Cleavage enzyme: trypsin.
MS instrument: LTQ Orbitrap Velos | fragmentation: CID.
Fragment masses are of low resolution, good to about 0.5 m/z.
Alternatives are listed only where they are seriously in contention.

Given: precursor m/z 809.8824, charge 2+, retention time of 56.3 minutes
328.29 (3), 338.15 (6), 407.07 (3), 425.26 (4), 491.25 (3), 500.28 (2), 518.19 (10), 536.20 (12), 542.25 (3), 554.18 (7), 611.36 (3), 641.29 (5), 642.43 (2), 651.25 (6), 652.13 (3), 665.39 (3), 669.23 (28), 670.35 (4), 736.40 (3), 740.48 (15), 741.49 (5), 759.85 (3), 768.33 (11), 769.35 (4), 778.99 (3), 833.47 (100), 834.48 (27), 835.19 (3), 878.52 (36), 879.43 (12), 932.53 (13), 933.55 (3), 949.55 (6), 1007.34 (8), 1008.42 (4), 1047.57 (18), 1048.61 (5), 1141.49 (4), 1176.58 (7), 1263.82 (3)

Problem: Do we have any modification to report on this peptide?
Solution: Negative.

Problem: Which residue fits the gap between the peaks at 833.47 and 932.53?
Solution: The difference is 99.06, which corresponds to valine (V), residue mass 99.07.

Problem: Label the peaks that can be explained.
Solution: 328.29 (a3), 338.15 (b3-H2O), 425.26 (b4-H2O), 500.28 (y4-H2O), 518.19 (y4), 554.18 (b5-H2O), 665.39 (y5), 669.23 (b6-H2O), 670.35 (b6-H2O M+1), 736.40 (y6), 768.33 (b7-H2O), 769.35 (b7-H2O M+1), 833.47 (y7), 834.48 (y7 M+1), 932.53 (y8), 933.55 (y8 M+1), 1047.57 (y9), 1048.61 (y9 M+1), 1176.58 (y10)

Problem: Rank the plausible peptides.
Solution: EPESEDVPAFEITR
Probability: 0.99